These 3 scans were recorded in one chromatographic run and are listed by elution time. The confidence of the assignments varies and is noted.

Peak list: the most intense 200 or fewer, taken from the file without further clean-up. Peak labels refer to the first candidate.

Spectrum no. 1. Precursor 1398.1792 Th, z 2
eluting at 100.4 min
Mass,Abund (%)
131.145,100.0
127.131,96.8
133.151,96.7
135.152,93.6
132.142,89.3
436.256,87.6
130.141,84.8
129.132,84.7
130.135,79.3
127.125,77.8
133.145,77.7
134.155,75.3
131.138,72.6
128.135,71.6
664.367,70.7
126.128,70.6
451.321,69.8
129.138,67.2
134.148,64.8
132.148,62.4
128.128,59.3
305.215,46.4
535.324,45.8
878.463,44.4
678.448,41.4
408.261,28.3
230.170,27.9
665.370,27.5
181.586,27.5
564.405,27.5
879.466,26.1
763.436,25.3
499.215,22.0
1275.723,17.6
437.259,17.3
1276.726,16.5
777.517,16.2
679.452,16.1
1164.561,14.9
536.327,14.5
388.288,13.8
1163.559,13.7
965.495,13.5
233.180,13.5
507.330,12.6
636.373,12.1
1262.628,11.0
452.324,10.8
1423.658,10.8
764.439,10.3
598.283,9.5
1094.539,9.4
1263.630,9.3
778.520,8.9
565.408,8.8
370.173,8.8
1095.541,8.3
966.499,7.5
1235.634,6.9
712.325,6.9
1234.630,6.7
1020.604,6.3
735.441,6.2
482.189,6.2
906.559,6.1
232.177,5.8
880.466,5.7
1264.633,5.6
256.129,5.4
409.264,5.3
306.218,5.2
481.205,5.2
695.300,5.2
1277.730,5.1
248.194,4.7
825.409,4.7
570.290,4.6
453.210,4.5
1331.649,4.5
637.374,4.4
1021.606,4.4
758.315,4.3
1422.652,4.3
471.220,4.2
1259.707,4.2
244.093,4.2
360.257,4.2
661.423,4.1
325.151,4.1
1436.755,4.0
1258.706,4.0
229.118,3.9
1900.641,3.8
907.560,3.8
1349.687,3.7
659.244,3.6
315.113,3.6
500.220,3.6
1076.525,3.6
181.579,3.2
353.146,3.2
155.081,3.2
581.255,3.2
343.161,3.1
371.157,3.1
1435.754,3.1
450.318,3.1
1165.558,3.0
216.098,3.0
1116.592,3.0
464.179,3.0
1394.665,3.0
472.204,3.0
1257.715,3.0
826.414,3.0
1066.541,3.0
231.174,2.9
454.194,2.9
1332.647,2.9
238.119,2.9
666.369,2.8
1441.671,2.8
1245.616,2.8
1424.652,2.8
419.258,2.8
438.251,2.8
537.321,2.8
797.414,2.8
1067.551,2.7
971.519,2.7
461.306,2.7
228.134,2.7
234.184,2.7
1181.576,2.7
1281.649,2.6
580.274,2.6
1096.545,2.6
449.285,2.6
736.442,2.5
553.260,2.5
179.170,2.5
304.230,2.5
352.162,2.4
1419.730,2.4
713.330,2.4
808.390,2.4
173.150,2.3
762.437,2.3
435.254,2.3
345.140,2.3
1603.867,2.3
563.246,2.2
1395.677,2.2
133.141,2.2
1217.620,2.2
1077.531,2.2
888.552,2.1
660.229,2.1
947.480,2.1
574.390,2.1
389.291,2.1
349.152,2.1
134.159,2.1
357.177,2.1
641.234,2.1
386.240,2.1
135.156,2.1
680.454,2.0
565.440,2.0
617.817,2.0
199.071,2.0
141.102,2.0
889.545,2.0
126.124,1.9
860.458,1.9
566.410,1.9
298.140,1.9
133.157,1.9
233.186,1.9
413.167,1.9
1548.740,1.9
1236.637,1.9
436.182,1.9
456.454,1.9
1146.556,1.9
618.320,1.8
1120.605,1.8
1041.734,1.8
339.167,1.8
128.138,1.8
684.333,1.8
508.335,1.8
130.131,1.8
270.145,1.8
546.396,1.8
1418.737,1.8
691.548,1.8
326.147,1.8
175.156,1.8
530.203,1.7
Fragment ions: 451.321 is y1 | 564.405 is y2 | 678.448 is y3 | 777.517 is y4 | 906.559 is y5 | 1020.604 is y6 | 1275.723 is y9 | 1435.754 is y10 | 436.256 is b1 | 535.324 is b2 | 664.367 is b3 | 763.436 is b4 | 878.463 is b5 | 965.495 is b6 | 1094.539 is b7 | 546.396 is y2-H2O | 661.423 is y3-NH3 | 888.552 is y5-H2O | 1257.715 is y9-H2O | 1258.706 is y9-NH3 | 1418.737 is y10-NH3 | 860.458 is b5-H2O | 947.480 is b6-H2O | 1076.525 is b7-H2O | 1163.559 is b8-H3PO4 | 1262.628 is b9-H3PO4 | 1422.652 is b10-H3PO4 | 408.261 is a1 | 507.330 is a2 | 636.373 is a3 | 735.441 is a4 | 1066.541 is a7 | 155.081 is int PG | 216.098 is int TN | 228.134 is int NL | 229.118 is int VE | 238.119 is int PGT-H2O | 244.093 is int NE | 256.129 is int PGT | 315.113 is int C[Carbamidomethyl]PG | 325.151 is int NEV-H2O | 343.161 is int NEV | 345.140 is int TNE | 370.173 is int PGTN | 499.215 is int PGTNE | 598.283 is int PGTNEV | 305.215 is tag ion | 126.124 is reporter | 126.128 is reporter | 127.125 is reporter | 127.131 is reporter | 128.128 is reporter | 128.135 is reporter | 128.138 is reporter | 129.132 is reporter | 129.138 is reporter | 130.131 is reporter | 130.135 is reporter | 130.141 is reporter | 131.138 is reporter | 131.145 is reporter | 132.142 is reporter | 132.148 is reporter | 133.141 is reporter | 133.145 is reporter | 133.151 is reporter | 133.157 is reporter | 134.148 is reporter | 134.155 is reporter | 134.159 is reporter | 135.152 is reporter | 135.156 is reporter | 306.218 is tag ion M+1 | 409.264 is a1 M+1 | 437.259 is b1 M+1 | 452.324 is y1 M+1 | 500.220 is int PGTNE M+1 | 508.335 is a2 M+1 | 536.327 is b2 M+1 | 565.408 is y2 M+1 | 566.410 is y2 M+2 | 637.374 is a3 M+1 | 665.370 is b3 M+1 | 666.369 is b3 M+2 | 679.452 is y3 M+1 | 680.454 is y3 M+2 | 736.442 is a4 M+1 | 764.439 is b4 M+1 | 778.520 is y4 M+1 | 879.466 is b5 M+1 | 880.466 is b5 M+2 | 907.560 is y5 M+1 | 966.499 is b6 M+1 | 1021.606 is y6 M+1 | 1067.551 is a7 M+1 | 1077.531 is b7-H2O M+1 | 1095.541 is b7 M+1 | 1096.545 is b7 M+2 | 1164.561 is b8-H3PO4 M+1 | 1165.558 is b8-H3PO4 M+2 | 1259.707 is y9-NH3 M+1 | 1263.630 is b9-H3PO4 M+1 | 1264.633 is b9-H3PO4 M+2 | 1276.726 is y9 M+1 | 1277.730 is y9 M+2 | 1419.730 is y10-NH3 M+1 | 1436.755 is y10 M+1
Interpretation: [TMTpro]-MVEVDSES[Phospho]VC[Carbamidomethyl]PGTNEVNLK[TMTpro]
Confidence: very strong, 99%
Calculated monoisotopic mass: 2794.3415 Da
Bonds covered: 15 of 18
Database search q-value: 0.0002
Source protein: Exported protein (Hyp9) (PF3D7_0220600, O96278)
Precursor neutral mass: 2794.344 Da

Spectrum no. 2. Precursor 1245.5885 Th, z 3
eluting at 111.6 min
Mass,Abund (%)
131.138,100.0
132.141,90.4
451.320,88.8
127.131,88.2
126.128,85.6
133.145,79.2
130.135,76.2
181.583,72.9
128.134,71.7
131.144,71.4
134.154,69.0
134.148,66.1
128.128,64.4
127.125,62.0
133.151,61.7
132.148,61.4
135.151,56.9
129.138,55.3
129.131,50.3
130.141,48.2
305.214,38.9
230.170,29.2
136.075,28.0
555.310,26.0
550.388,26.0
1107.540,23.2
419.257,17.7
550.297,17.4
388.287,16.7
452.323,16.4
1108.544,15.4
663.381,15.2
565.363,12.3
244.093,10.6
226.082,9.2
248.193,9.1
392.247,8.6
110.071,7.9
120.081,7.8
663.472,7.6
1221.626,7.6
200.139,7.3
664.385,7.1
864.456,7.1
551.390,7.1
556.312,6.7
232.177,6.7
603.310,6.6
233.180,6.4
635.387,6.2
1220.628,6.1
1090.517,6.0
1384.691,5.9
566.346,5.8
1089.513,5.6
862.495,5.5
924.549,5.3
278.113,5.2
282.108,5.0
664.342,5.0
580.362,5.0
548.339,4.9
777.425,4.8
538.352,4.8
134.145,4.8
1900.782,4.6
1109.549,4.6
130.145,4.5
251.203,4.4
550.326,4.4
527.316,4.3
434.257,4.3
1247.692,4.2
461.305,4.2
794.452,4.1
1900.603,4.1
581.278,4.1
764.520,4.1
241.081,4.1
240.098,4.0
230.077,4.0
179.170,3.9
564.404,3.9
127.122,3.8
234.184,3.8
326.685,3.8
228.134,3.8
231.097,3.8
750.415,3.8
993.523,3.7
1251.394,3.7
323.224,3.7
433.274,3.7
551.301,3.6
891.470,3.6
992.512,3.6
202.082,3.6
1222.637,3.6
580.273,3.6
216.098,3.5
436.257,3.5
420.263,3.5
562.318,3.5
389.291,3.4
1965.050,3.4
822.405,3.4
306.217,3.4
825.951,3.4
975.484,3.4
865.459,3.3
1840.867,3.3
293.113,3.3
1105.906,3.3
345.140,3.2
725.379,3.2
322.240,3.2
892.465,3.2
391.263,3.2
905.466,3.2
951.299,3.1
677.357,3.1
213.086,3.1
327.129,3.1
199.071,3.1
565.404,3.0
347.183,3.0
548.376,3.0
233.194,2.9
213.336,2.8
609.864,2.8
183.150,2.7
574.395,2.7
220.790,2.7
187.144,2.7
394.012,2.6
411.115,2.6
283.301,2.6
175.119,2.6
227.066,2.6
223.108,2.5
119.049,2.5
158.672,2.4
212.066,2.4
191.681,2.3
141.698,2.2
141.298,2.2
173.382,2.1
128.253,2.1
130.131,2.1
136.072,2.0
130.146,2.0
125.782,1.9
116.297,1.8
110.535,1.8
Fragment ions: 451.320 is y1 | 550.388 is y2 | 663.472 is y3 | 764.520 is y4 | 924.549 is y5 | 419.257 is b1 | 550.297 is b2 | 663.381 is b3 | 750.415 is b4 | 864.456 is b5 | 992.512 is b6 | 1107.540 is b7 | 1220.628 is b8 | 975.484 is b6-NH3 | 1090.517 is b7-NH3 | 391.263 is a1 | 635.387 is a3 | 327.129 is int NET-H2O | 345.140 is int NET | 136.075 is imm. Y | 305.214 is tag ion | 126.128 is reporter | 127.122 is reporter | 127.125 is reporter | 127.131 is reporter | 128.128 is reporter | 128.134 is reporter | 129.131 is reporter | 129.138 is reporter | 130.131 is reporter | 130.135 is reporter | 130.141 is reporter | 130.145 is reporter | 130.146 is reporter | 131.138 is reporter | 131.144 is reporter | 132.141 is reporter | 132.148 is reporter | 133.145 is reporter | 133.151 is reporter | 134.145 is reporter | 134.148 is reporter | 134.154 is reporter | 135.151 is reporter | 306.217 is tag ion M+1 | 420.263 is b1 M+1 | 452.323 is y1 M+1 | 551.301 is b2 M+1 | 551.390 is y2 M+1 | 664.385 is b3 M+1 | 865.459 is b5 M+1 | 993.523 is b6 M+1 | 1108.544 is b7 M+1 | 1109.549 is b7 M+2 | 1221.626 is b8 M+1 | 1222.637 is b8 M+2
Interpretation: [TMTpro]-NMLSNQDIYNETENINDS[Phospho]TTEC[Carbamidomethyl]TIVK[TMTpro]
Confidence: weak, 40%
Other candidates: [TMTpro]-NMLSNQDIYNETENINDSTT[Phospho]EC[Carbamidomethyl]TIVK[TMTpro], very weak, 20%; [TMTpro]-NMLSNQDIYNETENINDST[Phospho]TEC[Carbamidomethyl]TIVK[TMTpro], very weak, 20%; [TMTpro]-NMLSNQDIY[Phospho]NETENINDSTTEC[Carbamidomethyl]TIVK[TMTpro], very weak, 10%
The site of the modification is ambiguous.
Source protein: non-specific serine/threonine protein kinase (PF3D7_0805700, C0H4R8)
Precursor neutral mass: 3733.744 Da

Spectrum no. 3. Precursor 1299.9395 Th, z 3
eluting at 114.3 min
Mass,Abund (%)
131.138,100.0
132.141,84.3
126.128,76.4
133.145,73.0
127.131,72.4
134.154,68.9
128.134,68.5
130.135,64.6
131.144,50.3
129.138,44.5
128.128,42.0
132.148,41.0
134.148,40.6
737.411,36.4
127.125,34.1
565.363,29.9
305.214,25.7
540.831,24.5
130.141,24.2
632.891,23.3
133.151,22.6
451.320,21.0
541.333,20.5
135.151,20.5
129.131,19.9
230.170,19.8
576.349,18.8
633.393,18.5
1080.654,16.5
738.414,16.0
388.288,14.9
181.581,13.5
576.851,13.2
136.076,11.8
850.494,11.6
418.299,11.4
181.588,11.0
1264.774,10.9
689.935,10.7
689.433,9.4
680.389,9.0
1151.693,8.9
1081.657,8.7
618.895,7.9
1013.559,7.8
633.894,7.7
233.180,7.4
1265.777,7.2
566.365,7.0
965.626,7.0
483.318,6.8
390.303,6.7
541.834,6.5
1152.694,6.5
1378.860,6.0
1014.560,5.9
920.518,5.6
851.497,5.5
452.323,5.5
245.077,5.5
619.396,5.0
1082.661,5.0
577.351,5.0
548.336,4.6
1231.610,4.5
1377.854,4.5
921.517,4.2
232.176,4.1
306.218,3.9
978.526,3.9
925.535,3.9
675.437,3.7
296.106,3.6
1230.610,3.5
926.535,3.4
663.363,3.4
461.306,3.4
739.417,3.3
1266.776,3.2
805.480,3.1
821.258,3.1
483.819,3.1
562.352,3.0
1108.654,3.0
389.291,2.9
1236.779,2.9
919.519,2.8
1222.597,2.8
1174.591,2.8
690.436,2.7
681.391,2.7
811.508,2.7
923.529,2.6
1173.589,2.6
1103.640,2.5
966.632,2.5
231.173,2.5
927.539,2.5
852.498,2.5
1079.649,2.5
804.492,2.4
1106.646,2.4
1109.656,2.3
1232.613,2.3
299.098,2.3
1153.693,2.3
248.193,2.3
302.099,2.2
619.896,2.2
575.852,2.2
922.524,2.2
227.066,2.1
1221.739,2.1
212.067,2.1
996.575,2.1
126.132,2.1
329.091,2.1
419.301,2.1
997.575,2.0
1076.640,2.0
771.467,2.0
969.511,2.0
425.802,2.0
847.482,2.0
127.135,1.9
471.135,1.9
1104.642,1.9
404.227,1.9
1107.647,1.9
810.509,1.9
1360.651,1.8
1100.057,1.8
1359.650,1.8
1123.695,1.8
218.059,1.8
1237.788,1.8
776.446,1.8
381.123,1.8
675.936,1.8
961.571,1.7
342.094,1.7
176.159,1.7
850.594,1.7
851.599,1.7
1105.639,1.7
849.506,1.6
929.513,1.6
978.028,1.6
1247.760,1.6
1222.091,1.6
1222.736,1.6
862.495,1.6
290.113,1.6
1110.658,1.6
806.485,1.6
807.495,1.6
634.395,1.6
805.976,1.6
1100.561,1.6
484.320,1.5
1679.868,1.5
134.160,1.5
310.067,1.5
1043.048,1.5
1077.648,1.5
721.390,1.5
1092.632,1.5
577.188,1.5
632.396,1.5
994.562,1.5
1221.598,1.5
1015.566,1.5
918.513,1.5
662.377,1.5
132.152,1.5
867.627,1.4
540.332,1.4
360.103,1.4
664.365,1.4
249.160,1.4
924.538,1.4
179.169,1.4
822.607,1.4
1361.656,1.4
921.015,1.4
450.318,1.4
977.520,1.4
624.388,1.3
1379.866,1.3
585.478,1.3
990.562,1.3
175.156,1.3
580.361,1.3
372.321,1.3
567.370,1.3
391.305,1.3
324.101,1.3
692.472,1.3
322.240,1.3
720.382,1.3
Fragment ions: 451.320 is y1 | 565.363 is y2 | 849.506 is y5 | 418.299 is b1 | 850.594 is b2 | 425.802 is b2^2 | 965.626 is b3 | 483.318 is b3^2 | 1080.654 is b4 | 540.831 is b4^2 | 1151.693 is b5 | 576.349 is b5^2 | 1264.774 is b6 | 632.891 is b6^2 | 1377.854 is b7 | 689.433 is b7^2 | 548.336 is y2-NH3 | 662.377 is y3-NH3 | 1247.760 is b6-NH3 | 805.480 is b9-H3PO4^2 | 862.495 is b10-H3PO4^2 | 977.520 is b12-H3PO4^2 | 1221.598 is b16-H3PO4^2 | 390.303 is a1 | 822.607 is a2 | 1123.695 is a5 | 1236.779 is a6 | 218.059 is int GC[Carbamidomethyl] | 227.066 is int DE-H2O | 245.077 is int DE | 296.106 is int C[Carbamidomethyl]Y-CO | 302.099 is int DDA | 324.101 is int C[Carbamidomethyl]Y | 342.094 is int DDE-H2O | 360.103 is int DDE | 381.123 is int GC[Carbamidomethyl]Y | 663.363 is int K[TMTpro]DD | 136.076 is imm. Y | 305.214 is tag ion | 126.128 is reporter | 126.132 is reporter | 127.125 is reporter | 127.131 is reporter | 127.135 is reporter | 128.128 is reporter | 128.134 is reporter | 129.131 is reporter | 129.138 is reporter | 130.135 is reporter | 130.141 is reporter | 131.138 is reporter | 131.144 is reporter | 132.141 is reporter | 132.148 is reporter | 132.152 is reporter | 133.145 is reporter | 133.151 is reporter | 134.148 is reporter | 134.154 is reporter | 134.160 is reporter | 135.151 is reporter | 306.218 is tag ion M+1 | 391.305 is a1 M+1 | 419.301 is b1 M+1 | 452.323 is y1 M+1 | 483.819 is b3^2 M+1 | 484.320 is b3^2 M+2 | 541.333 is b4^2 M+1 | 541.834 is b4^2 M+2 | 566.365 is y2 M+1 | 567.370 is y2 M+2 | 576.851 is b5^2 M+1 | 577.351 is b5^2 M+2 | 633.393 is b6^2 M+1 | 633.894 is b6^2 M+2 | 634.395 is b6^2 M+3 | 664.365 is int K[TMTpro]DD M+1 | 689.935 is b7^2 M+1 | 690.436 is b7^2 M+2 | 805.976 is b9-H3PO4^2 M+1 | 851.599 is b2 M+1 | 966.632 is b3 M+1 | 978.028 is b12-H3PO4^2 M+1 | 1081.657 is b4 M+1 | 1082.661 is b4 M+2 | 1152.694 is b5 M+1 | 1153.693 is b5 M+2 | 1222.091 is b16-H3PO4^2 M+1 | 1222.597 is b16-H3PO4^2 M+2 | 1237.788 is a6 M+1 | 1265.777 is b6 M+1 | 1266.776 is b6 M+2 | 1378.860 is b7 M+1 | 1379.866 is b7 M+2
Interpretation: [TMTpro]-LK[TMTpro]DDALLYS[Phospho]NDDEDEDEGC[Carbamidomethyl]YLGNNK[TMTpro]
Confidence: very strong, 98%
Calculated monoisotopic mass: 3896.8121 Da
Bonds covered: 10 of 24
Source protein: AP2 domain transcription factor, putative (PF3D7_1107800, Q8IIS4)
Precursor neutral mass: 3896.797 Da

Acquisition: Sample origin: Plasmodium falciparum 3D7. The study examines how stimulation loop phosphorylation (T695) and cGMP binding regulate the Plasmodium falciparum cGMP-dependent protein kinase PKG during egress. Schizonts from a PKG-GFP control line and rapamycin-treated T695A and T695E mutant lines were synchronised with compound 2, released for 15 minutes, and profiled by TMTpro 18-plex phosphoproteomics. All conditions are mixed in each run. Conditions of this sample: strain: 3D7; material: schizonts; treatment: compound 2 for 2 h then washout for 15 min; extract: phosphopeptides (SMOAC TiO2 and Fe-NTA), high pH reversed-phase fraction; tmt mix: PKG-GFP control, pkg T695A and pkg T695E lines (rapamycin treated), 3 biological x 2 technical replicates; fraction: 4. The peptides come from proteins digested with trypsin. The fragmentation method was HCD, and the measurements were made on Orbitrap Eclipse.